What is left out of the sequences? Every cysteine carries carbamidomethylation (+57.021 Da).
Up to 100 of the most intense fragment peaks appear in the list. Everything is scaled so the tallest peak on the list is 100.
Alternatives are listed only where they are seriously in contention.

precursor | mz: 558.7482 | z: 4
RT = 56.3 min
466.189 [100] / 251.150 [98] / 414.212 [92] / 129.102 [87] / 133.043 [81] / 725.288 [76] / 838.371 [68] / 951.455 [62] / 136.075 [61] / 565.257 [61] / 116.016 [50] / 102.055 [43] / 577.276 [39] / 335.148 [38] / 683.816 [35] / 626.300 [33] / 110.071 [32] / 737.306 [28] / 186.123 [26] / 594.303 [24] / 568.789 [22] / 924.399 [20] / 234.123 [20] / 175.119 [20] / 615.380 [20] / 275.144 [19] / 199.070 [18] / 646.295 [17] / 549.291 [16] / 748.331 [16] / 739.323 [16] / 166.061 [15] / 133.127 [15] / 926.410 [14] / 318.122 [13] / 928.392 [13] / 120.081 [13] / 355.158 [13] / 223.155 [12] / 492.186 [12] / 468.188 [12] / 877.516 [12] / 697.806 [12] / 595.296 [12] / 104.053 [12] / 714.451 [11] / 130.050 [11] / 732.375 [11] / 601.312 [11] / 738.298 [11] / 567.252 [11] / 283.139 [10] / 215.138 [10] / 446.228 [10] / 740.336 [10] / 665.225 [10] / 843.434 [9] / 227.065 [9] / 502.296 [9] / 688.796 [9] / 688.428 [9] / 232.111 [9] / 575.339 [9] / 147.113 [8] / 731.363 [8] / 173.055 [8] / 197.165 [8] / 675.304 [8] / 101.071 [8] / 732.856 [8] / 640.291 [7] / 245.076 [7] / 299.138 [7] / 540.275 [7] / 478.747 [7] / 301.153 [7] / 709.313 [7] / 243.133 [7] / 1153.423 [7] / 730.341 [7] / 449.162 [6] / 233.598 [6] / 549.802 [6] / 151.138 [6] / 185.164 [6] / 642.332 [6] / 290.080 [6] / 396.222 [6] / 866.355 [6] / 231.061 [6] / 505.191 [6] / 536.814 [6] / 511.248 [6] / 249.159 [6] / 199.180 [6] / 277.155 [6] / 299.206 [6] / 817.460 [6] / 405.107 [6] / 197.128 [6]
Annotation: 175.119 y1 +R | 335.148 y2 +C | 466.189 y3 +M | 233.598 y3(2+) | 565.257 y4 +V | 725.288 y5 +C | 838.371 y6 +L | 951.455 y7 +L | 540.275 y8(2+) +K | 568.789 y9(2+) +G | 626.300 y10(2+) +D | 683.816 y11(2+) +D | 748.331 y12(2+) +E | 251.150 b2 +LH | 414.212 b3 +Y | 577.276 b4 +Y | 737.306 b5 +C | 866.355 b6 +E | 1153.423 b9 +DDG | 697.806 b11(2+) +KL | 318.122 y2-17 | 449.162 y3-17 | 675.304 y11-17(2+) | 688.796 b11-18(2+) | 223.155 a2 | 709.313 a5 | 173.055 int(DG) | 186.123 int(GK) | 227.065 int(ED-18) | 231.061 int(DD) | 245.076 int(ED) | 290.080 int(CE) | 299.206 int(GKL) | 405.107 int(CED) | 102.055 imm E | 104.053 imm M | 110.071 imm H | 133.043 imm C(cam) | 136.075 imm Y
Potential peptides:
1) LHYYCEDDGKLLCVMCR - high
Mods: only the fixed ones
Theoretical neutral mass: 2230.9632 Da
Share of listed intensity explained: 61%
Bonds covered: 15 of 16
From protein: Tripartite motif-containing protein 26 (TRIM26, Q12899)
Protein positions: 109-125
Observed mass: 2230.964 Da

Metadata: Biological source: Homo sapiens. Experimental condition: extract: whole proteome; method: triplex SILAC (light/medium/heavy), basic reversed-phase fractionation, Q Exactive; silac mix: light lenalidomide 1 uM, medium lenalidomide 10 uM, heavy DMSO; fraction: 09. For digestion, trypsin was used. Fragmentation: HCD.